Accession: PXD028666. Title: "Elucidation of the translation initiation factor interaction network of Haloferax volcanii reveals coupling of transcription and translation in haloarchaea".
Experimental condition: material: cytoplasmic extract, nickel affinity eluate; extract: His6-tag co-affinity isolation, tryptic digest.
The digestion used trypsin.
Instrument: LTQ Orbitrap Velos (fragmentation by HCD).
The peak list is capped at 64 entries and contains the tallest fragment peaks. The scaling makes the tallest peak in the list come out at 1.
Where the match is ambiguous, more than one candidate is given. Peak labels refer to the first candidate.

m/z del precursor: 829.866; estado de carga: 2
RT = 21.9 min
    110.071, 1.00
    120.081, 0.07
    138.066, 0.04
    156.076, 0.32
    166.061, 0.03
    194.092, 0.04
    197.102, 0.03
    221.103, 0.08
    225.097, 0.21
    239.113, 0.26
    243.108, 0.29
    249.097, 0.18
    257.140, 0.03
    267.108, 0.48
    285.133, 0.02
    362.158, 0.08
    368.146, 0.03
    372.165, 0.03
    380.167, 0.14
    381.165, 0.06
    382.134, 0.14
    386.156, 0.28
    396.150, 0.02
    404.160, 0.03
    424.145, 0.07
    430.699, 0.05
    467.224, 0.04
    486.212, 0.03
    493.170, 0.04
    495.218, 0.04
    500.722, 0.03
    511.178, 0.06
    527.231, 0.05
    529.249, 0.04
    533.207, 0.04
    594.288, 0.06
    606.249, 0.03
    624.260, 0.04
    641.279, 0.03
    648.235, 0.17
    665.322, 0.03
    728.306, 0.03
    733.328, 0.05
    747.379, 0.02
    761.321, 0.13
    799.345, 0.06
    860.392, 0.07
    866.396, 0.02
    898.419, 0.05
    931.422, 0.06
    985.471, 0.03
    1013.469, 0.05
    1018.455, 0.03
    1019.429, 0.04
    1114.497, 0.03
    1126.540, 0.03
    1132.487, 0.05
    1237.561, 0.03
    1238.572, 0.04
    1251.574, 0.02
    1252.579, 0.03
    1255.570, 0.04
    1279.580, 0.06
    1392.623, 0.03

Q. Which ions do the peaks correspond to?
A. {"110.07": "Imm-H", "120.08": "Imm-F", "138.07": "y1-H2O", "156.08": "y1", "225.10": "y2-H2O", "239.11": "a2", "243.11": "y2", "249.10": "b2-H2O", "257.14": "int. FH-CO", "267.11": "b2", "285.13": "int. FH", "362.16": "y3-H2O", "372.17": "int. FHS", "380.17": "y3", "382.13": "int. HED", "386.16": "b3-H2O", "396.15": "int. EHE", "404.16": "b3", "430.70": "b7++", "495.22": "int. HEDI", "500.72": "b9-H2O++", "511.18": "int. EHED", "527.23": "y4", "533.21": "b4", "624.26": "y5-NH3", "641.28": "y5", "648.24": "b5", "728.31": "y6", "733.33": "a6", "761.32": "b6", "799.35": "y7", "860.39": "b7", "898.42": "y8", "931.42": "b8", "1018.46": "b9", "1114.50": "b10-H2O", "1126.54": "y10", "1132.49": "b10", "1237.56": "y11-H2O", "1238.57": "y11-H2O isotope", "1251.57": "a11", "1252.58": "a11 isotope", "1255.57": "y11", "1279.58": "b11", "1392.62": "y12"}

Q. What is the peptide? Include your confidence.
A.
1) HEHEDIVASNFHSH (confidence 99%)

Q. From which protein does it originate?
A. Putative nickel-responsive regulator (nikR, A0A558G1C1), residues 77 to 90.

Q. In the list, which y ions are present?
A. y1, y2, y3, y4, y5, y6, y7, y8, y10, y11 and y12.

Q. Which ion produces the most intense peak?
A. The ion Imm-H accounts for m/z 110.071: the immonium ion of histidine.

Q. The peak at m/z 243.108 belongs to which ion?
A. The m/z 243.108 peak is y2, meaning the last 2 residues (SH), charge 1+.